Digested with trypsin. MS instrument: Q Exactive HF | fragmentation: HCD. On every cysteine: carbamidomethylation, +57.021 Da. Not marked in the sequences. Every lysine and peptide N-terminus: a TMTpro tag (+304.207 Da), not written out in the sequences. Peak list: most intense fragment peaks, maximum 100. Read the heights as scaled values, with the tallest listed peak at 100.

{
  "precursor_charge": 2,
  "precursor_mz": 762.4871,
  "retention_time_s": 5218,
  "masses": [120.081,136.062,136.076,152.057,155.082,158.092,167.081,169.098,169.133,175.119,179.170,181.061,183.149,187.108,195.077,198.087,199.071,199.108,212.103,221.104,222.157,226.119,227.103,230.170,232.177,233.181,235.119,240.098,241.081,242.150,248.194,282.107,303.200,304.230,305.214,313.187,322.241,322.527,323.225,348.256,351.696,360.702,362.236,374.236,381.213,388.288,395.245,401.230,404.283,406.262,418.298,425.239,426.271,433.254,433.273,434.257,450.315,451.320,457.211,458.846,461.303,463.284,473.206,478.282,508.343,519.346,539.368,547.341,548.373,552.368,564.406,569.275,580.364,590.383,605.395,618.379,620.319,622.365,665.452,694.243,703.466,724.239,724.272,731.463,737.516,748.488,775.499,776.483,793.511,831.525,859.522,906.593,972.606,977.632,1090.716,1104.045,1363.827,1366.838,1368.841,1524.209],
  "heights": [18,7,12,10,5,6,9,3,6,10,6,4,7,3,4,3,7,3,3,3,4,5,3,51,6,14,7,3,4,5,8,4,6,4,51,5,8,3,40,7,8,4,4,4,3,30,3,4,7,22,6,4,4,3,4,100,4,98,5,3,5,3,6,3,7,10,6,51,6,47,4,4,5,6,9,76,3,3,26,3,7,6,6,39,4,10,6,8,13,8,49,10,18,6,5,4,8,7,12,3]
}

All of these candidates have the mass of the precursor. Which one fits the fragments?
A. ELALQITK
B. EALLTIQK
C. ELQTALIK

Option A.

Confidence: 99%
Peak annotations: 242.15 -> int LQ, 305.21 -> whole tag, 313.19 -> int ALQ, 406.26 -> a1, 426.27 -> int LALQ, 434.26 -> b1, 451.32 -> y1, 519.35 -> a2, 547.34 -> b2, 552.37 -> y2, 590.38 -> a3, 618.38 -> b3, 665.45 -> y3, 703.47 -> a4, 731.46 -> b4, 775.50 -> y4-H2O, 776.48 -> y4-NH3, 793.51 -> y4, 831.53 -> a5, 859.52 -> b5, 906.59 -> y5, 972.61 -> b6, 977.63 -> y6, 1090.72 -> y7